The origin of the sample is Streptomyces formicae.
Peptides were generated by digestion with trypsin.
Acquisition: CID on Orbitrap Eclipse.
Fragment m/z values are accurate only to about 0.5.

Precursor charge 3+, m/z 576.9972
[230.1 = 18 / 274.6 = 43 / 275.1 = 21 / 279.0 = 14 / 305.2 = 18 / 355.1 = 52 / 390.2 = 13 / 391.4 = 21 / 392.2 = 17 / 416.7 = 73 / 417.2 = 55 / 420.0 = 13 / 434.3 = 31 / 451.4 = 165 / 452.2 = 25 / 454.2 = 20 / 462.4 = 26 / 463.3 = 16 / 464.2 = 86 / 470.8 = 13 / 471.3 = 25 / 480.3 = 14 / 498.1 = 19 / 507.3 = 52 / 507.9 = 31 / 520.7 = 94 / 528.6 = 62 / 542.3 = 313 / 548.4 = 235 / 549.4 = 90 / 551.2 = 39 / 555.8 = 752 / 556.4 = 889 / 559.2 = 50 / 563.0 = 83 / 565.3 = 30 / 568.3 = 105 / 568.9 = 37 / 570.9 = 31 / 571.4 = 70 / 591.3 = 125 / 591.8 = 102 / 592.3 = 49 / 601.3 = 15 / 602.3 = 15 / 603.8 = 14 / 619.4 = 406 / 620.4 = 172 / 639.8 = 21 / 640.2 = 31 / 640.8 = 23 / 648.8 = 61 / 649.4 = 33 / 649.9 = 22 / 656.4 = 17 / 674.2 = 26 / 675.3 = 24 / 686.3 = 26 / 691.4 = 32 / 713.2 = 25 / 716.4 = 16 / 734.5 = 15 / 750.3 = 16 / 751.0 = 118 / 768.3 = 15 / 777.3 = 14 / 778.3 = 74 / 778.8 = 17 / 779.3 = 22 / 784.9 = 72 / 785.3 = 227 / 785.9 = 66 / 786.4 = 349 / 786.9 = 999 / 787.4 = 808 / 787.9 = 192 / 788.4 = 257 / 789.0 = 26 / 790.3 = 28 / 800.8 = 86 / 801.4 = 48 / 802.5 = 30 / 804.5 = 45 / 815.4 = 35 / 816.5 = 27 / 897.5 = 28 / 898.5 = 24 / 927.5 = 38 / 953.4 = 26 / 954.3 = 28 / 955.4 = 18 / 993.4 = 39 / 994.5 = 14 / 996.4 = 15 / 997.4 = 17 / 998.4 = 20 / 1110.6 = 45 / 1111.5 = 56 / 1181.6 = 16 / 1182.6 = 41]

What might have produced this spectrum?
(+304.21)-ERIEYDAPK(+304.21)
Match confidence: 0.99

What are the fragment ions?
434.3 [b1]; 451.4 [y1]; 452.2 [y1 iso1]; 548.4 [y2]; 549.4 [y2 iso1]; 555.8 [b6++]; 591.3 [b7++]; 619.4 [y3]; 620.4 [y3 iso1]; 897.5 [y5]; 1110.6 [b6]

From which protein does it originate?
PRC-barrel domain-containing protein (KY5_6535, A0A291QJC0), residues 283 to 291.